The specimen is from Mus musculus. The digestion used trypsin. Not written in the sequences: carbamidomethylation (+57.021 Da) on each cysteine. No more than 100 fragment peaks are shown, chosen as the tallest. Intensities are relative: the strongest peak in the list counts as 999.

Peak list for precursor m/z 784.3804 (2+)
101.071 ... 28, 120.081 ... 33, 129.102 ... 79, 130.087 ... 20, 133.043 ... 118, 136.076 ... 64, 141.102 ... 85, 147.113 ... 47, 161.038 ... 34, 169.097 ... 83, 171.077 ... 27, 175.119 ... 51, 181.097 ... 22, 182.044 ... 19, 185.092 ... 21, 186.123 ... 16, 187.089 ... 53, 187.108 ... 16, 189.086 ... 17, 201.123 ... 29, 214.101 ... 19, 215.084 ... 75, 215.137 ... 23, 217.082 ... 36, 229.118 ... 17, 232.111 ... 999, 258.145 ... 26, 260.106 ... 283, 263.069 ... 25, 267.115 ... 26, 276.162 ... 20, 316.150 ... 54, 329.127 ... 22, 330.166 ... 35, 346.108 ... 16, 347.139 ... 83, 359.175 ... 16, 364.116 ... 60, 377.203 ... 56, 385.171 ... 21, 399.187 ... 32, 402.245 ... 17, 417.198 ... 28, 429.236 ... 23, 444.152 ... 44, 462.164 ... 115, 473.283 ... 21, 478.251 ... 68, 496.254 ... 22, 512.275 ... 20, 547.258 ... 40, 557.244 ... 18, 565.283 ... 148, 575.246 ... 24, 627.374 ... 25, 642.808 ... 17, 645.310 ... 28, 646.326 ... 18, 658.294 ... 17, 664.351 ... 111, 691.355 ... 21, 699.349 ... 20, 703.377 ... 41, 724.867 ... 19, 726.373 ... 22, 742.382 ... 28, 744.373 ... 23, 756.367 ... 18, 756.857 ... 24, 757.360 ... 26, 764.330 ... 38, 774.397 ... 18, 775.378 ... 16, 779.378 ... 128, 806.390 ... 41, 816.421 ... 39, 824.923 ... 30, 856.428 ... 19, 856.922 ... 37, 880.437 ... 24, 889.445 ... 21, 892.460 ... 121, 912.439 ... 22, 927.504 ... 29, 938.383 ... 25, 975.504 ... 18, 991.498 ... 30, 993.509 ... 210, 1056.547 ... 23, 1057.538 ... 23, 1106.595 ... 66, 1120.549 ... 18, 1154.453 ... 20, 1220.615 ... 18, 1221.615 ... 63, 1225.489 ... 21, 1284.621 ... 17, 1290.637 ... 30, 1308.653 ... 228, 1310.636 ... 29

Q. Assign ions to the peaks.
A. 147.113 is y(1), 377.203 is y(3), 478.251 is y(4), 565.283 is y(5), 664.351 is y(6), 779.378 is y(7), 892.460 is y(8), 993.509 is y(9), 1106.595 is y(10), 1221.615 is y(11), 1308.653 is y(12), 260.106 is b(2), 347.139 is b(3), 462.164 is b(4), 575.246 is b(5), 129.102 is y(1)-H2O, 130.087 is y(1)-NH3, 258.145 is y(2)-H2O, 975.504 is y(9)-H2O, 1290.637 is y(12)-H2O, 329.127 is b(3)-H2O, 444.152 is b(4)-H2O, 557.244 is b(5)-H2O, 133.043 is a(1), 232.111 is a(2), 547.258 is a(5), 775.378 is p-H2O++, 169.097 is internal VS-H2O, 171.077 is internal ST-H2O, 187.108 is internal VS, 189.086 is internal ST, 201.123 is internal DL-CO, 215.137 is internal LT, 229.118 is internal DL, 316.150 is internal SDL, 330.166 is internal DLT, 417.198 is internal SDLT, 429.236 is internal TLDV

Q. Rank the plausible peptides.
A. CVSDLTLDVSTTEK
Confidence in the match: very high, 99%
Alternatives: none found
Likely co-fragmented peptide: TDM(ox)FQTVDLYEGKDM(ox)AAVQR, 3+, precursor 784.03. Ions: 175.119 is y(1), 217.082 is b(2), 364.116 is b(3), 402.245 is y(3), 473.283 is y(4), 691.355 is y(6), 991.498 is y(9)